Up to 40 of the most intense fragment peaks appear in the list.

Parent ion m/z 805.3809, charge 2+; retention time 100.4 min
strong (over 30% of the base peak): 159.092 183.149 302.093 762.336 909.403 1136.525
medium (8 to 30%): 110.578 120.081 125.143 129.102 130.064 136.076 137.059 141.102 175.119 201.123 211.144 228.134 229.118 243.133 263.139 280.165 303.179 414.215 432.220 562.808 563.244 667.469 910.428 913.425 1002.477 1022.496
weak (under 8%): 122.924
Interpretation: SSLWNLFSQDEQR [almost certain]
PTMs: none
Chemical formula: C70H104N20O24
Theoretical neutral mass: 1608.7532 Da
Bonds covered: 7 of 12
Observed mass: 1608.747 Da
Residues whose order the peaks leave open: S1-W4, S8-D10
Annotation: 175.119 y1+; 303.179 y2+; 432.220 y3+; 762.336 y6+; 909.403 y7+; 1022.496 y8+; 1136.525 y9+; 414.215 y3-H2O+; 201.123 int. SL; 228.134 int. NL; 120.081 immonium F; 159.092 immonium W

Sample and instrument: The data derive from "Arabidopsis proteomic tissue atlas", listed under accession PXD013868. The biological source of the sample is Arabidopsis thaliana. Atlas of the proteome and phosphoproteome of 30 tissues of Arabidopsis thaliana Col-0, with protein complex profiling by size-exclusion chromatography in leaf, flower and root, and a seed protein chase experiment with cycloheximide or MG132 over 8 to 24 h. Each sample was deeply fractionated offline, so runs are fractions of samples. Peptides were generated by digestion with trypsin. Data were collected with HCD fragmentation on Q Exactive HF.